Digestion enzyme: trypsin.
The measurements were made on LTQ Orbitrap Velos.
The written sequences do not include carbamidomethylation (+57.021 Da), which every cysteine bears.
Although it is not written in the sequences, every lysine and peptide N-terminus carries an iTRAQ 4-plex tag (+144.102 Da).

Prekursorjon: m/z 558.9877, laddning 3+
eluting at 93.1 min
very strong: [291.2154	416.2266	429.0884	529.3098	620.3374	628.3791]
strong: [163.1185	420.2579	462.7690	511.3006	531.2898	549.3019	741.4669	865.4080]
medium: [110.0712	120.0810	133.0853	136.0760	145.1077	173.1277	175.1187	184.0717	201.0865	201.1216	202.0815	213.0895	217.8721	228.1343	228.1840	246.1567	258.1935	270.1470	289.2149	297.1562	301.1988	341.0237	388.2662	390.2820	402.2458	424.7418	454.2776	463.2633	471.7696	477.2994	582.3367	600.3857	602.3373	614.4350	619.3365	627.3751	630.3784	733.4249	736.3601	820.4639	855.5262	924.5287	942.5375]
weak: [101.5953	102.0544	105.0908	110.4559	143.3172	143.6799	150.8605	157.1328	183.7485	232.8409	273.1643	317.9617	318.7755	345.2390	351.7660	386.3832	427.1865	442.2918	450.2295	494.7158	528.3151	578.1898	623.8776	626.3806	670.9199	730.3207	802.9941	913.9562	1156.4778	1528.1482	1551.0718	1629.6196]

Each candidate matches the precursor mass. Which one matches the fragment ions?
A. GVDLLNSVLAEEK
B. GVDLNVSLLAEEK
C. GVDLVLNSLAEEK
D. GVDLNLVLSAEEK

Best fit: C

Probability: 99%
Annotated peaks: y1 = 291.2154 | y2 = 420.2579 | y3 = 549.3019 | y4 = 620.3374 | y5 = 733.4249 | y6 = 820.4639 | y10++ = 630.3784 | b2 = 301.1988 | b3 = 416.2266 | b4 = 529.3098 | b5 = 628.3791 | b6 = 741.4669 | b8 = 942.5375 | y2-H2O = 402.2458 | y3-H2O = 531.2898 | b4-H2O = 511.3006 | b8-H2O = 924.5287 | a5 = 600.3857 | internal-SL-CO = 173.1277 | internal-NS-H2O = 184.0717 | internal-AE = 201.0865 | internal-SL = 201.1216 | internal-NS = 202.0815 | internal-LN = 228.1343 | immonium E = 102.0544 | cleaved tag = 145.1077